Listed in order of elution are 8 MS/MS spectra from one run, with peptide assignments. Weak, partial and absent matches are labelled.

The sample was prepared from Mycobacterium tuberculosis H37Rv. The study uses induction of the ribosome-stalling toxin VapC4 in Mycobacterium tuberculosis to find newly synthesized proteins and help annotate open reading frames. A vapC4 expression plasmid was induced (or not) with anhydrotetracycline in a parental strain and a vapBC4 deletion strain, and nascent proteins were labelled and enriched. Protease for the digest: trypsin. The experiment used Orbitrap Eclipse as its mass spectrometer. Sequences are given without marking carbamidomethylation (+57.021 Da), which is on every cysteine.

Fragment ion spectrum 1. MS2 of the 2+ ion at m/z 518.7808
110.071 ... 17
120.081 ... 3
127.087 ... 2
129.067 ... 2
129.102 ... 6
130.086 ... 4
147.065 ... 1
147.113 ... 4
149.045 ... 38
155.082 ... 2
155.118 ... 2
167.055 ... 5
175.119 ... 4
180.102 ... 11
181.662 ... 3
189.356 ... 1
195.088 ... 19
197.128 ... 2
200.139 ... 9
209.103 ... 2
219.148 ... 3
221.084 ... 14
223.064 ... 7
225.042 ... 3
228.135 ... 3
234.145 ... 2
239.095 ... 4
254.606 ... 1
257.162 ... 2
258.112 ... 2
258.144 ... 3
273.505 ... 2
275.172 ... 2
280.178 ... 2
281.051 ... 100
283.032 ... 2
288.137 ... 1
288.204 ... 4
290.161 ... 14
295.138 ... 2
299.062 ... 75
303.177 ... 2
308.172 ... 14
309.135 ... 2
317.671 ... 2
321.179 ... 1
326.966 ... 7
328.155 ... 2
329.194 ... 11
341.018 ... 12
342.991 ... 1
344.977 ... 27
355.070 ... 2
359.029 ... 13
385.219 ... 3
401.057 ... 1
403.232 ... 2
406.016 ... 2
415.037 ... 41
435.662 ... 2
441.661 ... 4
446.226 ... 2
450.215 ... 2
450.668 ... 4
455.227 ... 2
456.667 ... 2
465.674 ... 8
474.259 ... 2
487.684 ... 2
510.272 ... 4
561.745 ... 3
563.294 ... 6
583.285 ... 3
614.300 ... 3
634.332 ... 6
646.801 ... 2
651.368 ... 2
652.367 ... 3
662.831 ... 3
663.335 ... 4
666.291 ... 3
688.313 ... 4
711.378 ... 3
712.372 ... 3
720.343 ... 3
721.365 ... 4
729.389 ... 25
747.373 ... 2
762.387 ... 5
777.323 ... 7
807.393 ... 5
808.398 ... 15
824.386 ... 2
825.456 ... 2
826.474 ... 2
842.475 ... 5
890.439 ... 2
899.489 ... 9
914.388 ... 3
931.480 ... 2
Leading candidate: HGLPSAAQQK, probability 0.99
Measured neutral mass: 1035.547 Da
Peak identities: {"110.071": "immonium H", "129.102": "y1-H2O", "130.086": "y1-NH3", "147.113": "y1", "195.088": "b2", "257.162": "y2-H2O", "258.144": "y2-NH3", "275.172": "y2", "280.178": "a3", "290.161": "b3-H2O", "308.172": "b3", "317.671": "b7²⁺", "385.219": "y3-H2O", "403.232": "y3", "455.227": "internal-PSAAQ", "510.272": "precursor-NH3²⁺", "563.294": "b6", "583.285": "internal-PSAAQQ", "634.332": "b7", "711.378": "y7-H2O", "712.372": "y7-NH3", "729.389": "y7", "762.387": "b8", "825.456": "y8-NH3", "842.475": "y8", "890.439": "b9", "899.489": "y9"}

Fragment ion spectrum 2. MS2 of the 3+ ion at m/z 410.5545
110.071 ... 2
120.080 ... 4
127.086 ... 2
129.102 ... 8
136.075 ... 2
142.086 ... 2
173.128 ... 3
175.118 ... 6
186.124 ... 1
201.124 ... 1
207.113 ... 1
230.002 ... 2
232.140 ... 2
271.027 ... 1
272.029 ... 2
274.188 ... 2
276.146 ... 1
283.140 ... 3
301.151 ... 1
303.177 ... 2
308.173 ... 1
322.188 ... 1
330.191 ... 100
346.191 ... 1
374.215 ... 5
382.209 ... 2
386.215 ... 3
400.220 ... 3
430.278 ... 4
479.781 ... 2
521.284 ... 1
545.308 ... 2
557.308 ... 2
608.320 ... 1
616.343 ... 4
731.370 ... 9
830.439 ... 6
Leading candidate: VN(+0.98)GKVDADVVGR, probability 0.90
Measured neutral mass: 1228.642 Da
Peak identities: {"175.118": "y1", "232.140": "y2", "382.209": "b4-H2O", "400.220": "b4", "430.278": "y4", "545.308": "y5", "616.343": "y6", "731.370": "y7", "830.439": "y8"}

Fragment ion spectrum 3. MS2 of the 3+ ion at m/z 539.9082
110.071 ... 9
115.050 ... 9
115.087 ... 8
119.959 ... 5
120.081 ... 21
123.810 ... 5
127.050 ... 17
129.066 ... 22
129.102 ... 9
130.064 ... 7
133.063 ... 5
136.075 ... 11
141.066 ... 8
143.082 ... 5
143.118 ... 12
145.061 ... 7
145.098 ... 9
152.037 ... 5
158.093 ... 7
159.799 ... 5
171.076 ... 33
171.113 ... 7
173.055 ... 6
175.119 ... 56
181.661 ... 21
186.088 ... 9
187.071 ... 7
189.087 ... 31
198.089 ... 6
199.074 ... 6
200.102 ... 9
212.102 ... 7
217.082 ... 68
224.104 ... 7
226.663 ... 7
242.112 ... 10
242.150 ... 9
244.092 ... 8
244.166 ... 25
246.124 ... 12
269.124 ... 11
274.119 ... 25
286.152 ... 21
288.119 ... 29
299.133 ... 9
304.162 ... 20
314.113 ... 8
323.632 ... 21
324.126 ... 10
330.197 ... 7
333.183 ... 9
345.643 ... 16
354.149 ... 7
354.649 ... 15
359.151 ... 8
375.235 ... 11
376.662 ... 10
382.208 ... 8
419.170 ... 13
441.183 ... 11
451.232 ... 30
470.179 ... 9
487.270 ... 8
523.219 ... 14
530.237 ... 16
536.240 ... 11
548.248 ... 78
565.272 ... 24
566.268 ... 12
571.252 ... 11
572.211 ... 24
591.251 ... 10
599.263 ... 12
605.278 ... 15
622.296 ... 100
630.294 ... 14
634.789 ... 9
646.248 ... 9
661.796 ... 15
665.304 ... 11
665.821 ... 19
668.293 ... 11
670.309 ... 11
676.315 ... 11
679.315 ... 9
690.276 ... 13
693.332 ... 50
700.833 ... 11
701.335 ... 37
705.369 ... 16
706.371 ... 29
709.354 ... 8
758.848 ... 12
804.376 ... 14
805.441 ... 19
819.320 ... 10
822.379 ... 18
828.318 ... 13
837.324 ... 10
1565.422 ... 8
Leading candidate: none found
Measured neutral mass: 1616.703 Da

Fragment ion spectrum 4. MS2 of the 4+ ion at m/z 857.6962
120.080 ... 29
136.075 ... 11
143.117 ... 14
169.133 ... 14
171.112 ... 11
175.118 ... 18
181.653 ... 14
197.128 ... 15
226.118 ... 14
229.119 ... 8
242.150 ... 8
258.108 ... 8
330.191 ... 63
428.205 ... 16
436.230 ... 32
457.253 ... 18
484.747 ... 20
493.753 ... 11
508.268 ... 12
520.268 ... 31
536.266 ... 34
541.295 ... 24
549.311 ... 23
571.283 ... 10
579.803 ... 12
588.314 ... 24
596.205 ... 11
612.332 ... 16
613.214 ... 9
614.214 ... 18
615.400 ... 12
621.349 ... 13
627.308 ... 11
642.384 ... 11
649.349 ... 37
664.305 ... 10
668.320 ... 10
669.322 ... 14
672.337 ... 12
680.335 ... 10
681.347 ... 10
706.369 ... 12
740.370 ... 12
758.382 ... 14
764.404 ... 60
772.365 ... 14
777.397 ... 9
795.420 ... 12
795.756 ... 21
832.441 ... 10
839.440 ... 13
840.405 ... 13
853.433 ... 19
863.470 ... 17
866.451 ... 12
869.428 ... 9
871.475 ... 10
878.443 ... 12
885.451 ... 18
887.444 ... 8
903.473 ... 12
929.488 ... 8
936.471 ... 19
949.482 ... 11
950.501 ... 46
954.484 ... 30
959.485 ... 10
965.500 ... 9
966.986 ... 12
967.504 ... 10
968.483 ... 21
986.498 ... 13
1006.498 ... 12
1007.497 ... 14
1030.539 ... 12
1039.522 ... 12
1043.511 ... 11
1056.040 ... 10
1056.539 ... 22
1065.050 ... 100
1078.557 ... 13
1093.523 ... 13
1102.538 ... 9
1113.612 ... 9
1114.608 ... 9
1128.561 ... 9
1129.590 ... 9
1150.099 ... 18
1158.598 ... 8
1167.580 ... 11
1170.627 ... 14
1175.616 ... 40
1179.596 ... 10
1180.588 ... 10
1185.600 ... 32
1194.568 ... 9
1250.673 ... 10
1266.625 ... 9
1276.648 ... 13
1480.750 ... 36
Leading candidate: VAEQIACLTAAGIPVMAHIGFTPQSVNTLGGFR isolated at M+1, probability 0.99
Measured neutral mass: 3426.756 Da (M+1 peak)
Peak identities: {"120.080": "immonium F", "143.117": "a2", "169.133": "internal-PV-CO", "171.112": "b2", "175.118": "y1", "197.128": "internal-PV", "226.118": "internal-PQ", "242.150": "internal-QI", "258.108": "internal-EQ", "436.230": "y4", "536.266": "internal-PVMAH", "541.295": "b5", "549.311": "y5", "579.803": "y11-NH3²⁺", "588.314": "y11²⁺", "612.332": "b6", "627.308": "internal-PQSVNT", "649.349": "internal-PVMAHI", "764.404": "y7", "772.365": "b7", "863.470": "y8", "885.451": "b8", "950.501": "y9", "965.500": "b19-NH3²⁺", "966.986": "y18²⁺", "968.483": "b9-H2O", "986.498": "b9", "1039.522": "b10-H2O", "1056.040": "y20-H2O²⁺", "1056.539": "y20-NH3²⁺", "1065.050": "y20²⁺", "1078.557": "y10", "1128.561": "b11", "1150.099": "y22²⁺", "1158.598": "y11-NH3", "1167.580": "b12-H2O", "1175.616": "y11", "1185.600": "b12", "1276.648": "y12", "1480.750": "y14"}

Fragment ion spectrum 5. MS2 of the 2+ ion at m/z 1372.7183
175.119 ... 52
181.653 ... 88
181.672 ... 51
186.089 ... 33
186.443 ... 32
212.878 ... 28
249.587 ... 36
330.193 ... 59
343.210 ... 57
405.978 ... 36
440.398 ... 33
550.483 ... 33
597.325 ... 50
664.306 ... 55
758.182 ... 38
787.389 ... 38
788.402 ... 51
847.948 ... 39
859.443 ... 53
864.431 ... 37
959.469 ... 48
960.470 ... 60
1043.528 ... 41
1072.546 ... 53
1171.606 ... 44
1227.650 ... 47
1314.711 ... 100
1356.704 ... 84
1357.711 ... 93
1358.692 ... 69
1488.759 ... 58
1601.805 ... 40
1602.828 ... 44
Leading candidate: ANVPASLVEYVIMGQVLTAGAGQMPAR isolated at M+1, probability 0.90
Measured neutral mass: 2743.422 Da (M+1 peak)
Peak identities: {"175.119": "y1", "186.089": "b2", "343.210": "y3", "597.325": "internal-PASLVE", "787.389": "y8", "864.431": "b9-NH3", "959.469": "y10", "960.470": "y10 iso1", "1072.546": "y11", "1171.606": "y12", "1356.704": "y14", "1357.711": "y14 iso1"}

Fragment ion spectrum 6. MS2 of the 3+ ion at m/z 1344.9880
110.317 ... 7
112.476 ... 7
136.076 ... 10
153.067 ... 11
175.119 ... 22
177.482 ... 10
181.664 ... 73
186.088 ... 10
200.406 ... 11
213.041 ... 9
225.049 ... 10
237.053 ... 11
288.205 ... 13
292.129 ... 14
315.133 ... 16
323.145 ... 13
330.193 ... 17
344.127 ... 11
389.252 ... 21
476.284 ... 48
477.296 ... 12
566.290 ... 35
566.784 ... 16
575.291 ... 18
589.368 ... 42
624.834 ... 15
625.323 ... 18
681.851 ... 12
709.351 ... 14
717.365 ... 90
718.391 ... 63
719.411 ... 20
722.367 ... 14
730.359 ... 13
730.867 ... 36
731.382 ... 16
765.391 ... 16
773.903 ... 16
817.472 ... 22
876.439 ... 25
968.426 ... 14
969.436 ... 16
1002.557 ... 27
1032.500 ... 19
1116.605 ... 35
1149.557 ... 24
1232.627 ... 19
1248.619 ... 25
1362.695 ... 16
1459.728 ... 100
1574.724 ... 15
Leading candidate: NAHPM(+15.99)PVLSSVVNALSAYYQDALDPMDNGQVELSTIR isolated at M+1, probability 0.98
Measured neutral mass: 4031.942 Da (M+1 peak)
Peak identities: {"136.076": "immonium Y", "175.119": "y1", "186.088": "b2", "288.205": "y2", "292.129": "internal-YQ", "315.133": "internal-QDA", "323.145": "b3", "344.127": "internal-DPM", "389.252": "y3", "476.284": "y4", "566.290": "b11-H2O²⁺", "566.784": "b11-NH3²⁺", "575.291": "b11²⁺", "589.368": "y5", "624.834": "b12²⁺", "681.851": "b13²⁺", "717.365": "b14²⁺", "730.359": "y13²⁺", "730.867": "y13²⁺ iso1", "765.391": "b15-NH3²⁺", "773.903": "b15²⁺", "817.472": "y7", "876.439": "b8", "1002.557": "y9", "1032.500": "b10-H2O", "1116.605": "y10", "1149.557": "b11", "1248.619": "b12", "1362.695": "b13", "1459.728": "y13", "1574.724": "y14"}

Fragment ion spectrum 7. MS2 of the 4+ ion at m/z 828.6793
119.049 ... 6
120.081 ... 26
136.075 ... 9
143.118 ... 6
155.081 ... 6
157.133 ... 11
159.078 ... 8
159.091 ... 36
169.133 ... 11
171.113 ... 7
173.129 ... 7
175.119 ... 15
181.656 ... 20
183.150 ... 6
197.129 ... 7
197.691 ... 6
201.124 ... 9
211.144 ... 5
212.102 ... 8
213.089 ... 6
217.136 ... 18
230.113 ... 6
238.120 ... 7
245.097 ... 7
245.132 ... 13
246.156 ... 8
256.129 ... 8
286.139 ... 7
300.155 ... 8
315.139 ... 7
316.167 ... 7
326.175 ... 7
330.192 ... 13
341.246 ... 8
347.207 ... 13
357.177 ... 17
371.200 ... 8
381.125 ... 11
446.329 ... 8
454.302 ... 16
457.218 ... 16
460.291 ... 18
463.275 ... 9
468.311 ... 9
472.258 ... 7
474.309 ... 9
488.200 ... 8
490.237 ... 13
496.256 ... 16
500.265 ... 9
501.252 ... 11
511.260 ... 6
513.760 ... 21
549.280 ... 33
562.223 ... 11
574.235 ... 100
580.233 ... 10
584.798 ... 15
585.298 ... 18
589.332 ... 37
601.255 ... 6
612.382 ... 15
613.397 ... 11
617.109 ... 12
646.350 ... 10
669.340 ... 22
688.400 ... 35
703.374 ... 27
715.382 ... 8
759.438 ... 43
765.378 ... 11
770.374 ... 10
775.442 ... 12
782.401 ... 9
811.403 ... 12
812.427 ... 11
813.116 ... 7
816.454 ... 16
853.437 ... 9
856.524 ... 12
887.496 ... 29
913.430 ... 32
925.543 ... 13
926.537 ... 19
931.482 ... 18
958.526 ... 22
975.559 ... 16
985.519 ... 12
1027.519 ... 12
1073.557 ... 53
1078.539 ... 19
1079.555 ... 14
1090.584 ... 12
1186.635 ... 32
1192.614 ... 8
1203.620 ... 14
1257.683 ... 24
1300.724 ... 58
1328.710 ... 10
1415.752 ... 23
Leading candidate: LMAGAGPAPM(+15.99)LAAAAGWQTLSAALDAQAVELTAR isolated at M+1, probability 0.98
Measured neutral mass: 3310.688 Da (M+1 peak)
Peak identities: {"159.091": "immonium W", "175.119": "y1", "212.102": "internal-SAA-H2O", "217.136": "a2", "230.113": "internal-SAA", "245.132": "b2", "246.156": "y2", "300.155": "internal-ALD", "316.167": "b3", "347.207": "y3", "460.291": "y4", "501.252": "b6", "589.332": "y5", "669.340": "b8", "688.400": "y6", "759.438": "y7", "812.427": "precursor-CH4SO⁴⁺", "887.496": "y8", "913.430": "b10", "958.526": "y9", "1073.557": "y10", "1079.555": "b12-H2O", "1186.635": "y11", "1257.683": "y12", "1328.710": "y13", "1415.752": "y14"}

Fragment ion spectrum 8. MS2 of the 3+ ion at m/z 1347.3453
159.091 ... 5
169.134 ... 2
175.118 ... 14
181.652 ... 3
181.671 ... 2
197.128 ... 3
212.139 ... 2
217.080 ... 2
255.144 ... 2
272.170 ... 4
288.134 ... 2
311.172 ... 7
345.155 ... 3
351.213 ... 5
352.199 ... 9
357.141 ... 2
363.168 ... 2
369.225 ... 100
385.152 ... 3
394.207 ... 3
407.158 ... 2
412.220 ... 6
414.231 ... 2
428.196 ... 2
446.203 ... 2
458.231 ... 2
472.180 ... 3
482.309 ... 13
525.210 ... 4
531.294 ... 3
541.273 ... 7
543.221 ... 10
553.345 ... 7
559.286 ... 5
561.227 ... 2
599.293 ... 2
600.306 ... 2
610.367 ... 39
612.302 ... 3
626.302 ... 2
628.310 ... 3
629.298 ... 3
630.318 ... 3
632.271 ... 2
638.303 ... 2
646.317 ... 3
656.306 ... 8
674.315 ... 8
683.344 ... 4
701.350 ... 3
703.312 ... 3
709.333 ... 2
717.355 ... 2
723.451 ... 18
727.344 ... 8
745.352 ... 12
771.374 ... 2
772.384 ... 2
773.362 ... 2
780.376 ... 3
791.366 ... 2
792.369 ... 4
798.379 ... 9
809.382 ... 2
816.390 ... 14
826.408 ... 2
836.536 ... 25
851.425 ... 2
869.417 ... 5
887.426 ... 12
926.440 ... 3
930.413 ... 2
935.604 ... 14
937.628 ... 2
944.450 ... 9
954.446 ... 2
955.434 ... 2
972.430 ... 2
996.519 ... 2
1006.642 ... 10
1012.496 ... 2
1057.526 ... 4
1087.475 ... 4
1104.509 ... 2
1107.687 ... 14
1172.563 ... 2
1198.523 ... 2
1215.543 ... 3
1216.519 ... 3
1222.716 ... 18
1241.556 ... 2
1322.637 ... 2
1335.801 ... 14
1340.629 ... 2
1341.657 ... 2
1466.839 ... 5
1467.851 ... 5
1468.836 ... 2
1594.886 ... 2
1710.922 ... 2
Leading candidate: DTWSALAAAGLDSVPVNTFSYYDQMLDTAVLLGALPPR isolated at M+1, probability 0.95
Measured neutral mass: 4039.014 Da (M+1 peak)
Peak identities: {"159.091": "immonium W", "169.134": "internal-VP-CO", "175.118": "y1", "197.128": "internal-VP", "217.080": "b2", "255.144": "y2-NH3", "272.170": "y2", "288.134": "internal-TW", "311.172": "internal-PVN", "345.155": "internal-WSA", "351.213": "y3-H2O", "352.199": "y3-NH3", "363.168": "internal-NTF", "369.225": "y3", "385.152": "b3-H2O", "407.158": "internal-YDQ", "412.220": "internal-PVNT", "446.203": "internal-TWSA", "472.180": "b4-H2O", "482.309": "y4", "543.221": "b5-H2O", "553.345": "y5", "559.286": "internal-PVNTF", "561.227": "b5", "610.367": "y6", "646.317": "a6", "656.306": "b6-H2O", "674.315": "b6", "717.355": "a7", "723.451": "y7", "727.344": "b7-H2O", "745.352": "b7", "798.379": "b8-H2O", "816.390": "b8", "836.536": "y8", "869.417": "b9-H2O", "887.426": "b9", "926.440": "b10-H2O", "935.604": "y9", "944.450": "b10", "1006.642": "y10", "1057.526": "b11", "1107.687": "y11", "1172.563": "b12", "1222.716": "y12", "1335.801": "y13", "1466.839": "y14", "1467.851": "y14 iso1", "1594.886": "y15"}